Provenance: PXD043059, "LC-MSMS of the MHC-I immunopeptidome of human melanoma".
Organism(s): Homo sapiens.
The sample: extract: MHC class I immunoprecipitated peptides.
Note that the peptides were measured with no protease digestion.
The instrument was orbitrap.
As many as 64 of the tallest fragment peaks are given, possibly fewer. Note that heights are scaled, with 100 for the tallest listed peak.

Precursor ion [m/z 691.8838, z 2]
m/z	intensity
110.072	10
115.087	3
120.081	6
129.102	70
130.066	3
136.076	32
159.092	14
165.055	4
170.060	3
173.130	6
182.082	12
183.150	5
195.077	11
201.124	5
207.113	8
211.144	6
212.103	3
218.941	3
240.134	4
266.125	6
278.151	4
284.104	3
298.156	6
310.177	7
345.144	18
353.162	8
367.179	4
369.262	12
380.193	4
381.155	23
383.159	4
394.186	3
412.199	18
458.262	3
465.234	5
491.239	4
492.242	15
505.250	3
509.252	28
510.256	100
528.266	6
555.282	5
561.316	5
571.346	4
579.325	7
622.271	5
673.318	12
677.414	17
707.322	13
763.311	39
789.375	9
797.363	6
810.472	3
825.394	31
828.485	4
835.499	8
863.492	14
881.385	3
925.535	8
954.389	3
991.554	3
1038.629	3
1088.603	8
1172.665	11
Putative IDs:
- ISEKIKEPLYY (90%)
Modified residues: none; Formula: C66H103N13O19; Theoretical neutral mass: 1381.7493 Da; Explained intensity: 15%; Bonds covered: 7 of 10; Residues whose order the peaks leave open: I1-S2, E3-K4, K6-E7
Assignments: {"y1": 182.082, "y2": 345.144, "y4": 555.282, "b2": 201.124, "b4": 458.262, "b5": 571.346, "b7": 828.485, "b8": 925.535, "b9": 1038.629, "b7-18": 810.472, "a2": 173.130, "imm(Y)": 136.076}